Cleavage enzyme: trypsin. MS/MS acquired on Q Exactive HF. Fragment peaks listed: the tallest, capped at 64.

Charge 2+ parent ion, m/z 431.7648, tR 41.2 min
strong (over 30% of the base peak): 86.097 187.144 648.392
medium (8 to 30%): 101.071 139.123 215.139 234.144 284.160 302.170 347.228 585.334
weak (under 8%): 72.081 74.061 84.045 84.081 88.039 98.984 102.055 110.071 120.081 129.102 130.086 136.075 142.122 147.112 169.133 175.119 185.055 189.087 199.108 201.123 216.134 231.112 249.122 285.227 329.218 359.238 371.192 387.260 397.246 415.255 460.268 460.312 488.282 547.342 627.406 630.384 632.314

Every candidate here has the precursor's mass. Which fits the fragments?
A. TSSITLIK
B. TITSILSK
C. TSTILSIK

Best fit: B
Matching the b and y ions to the spectrum gives 2 for A, 7 for B and 4 for C.

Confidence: 0.99
Marked peaks:
y1: 147.112
y2: 234.144
y3: 347.228
y4: 460.312
y5: 547.342
y6: 648.392
b2: 215.139
y1-H2O: 129.102
y1-NH3: 130.086
y2-H2O: 216.134
y3-H2O: 329.218
y6-H2O: 630.384
a1: 74.061
a2: 187.144
internal TS: 189.087
internal SI: 201.123
internal ITS-H2O: 284.160
internal ITS: 302.170
internal ITSI: 415.255
imm. K-NH3: 84.081
imm. L/I: 86.097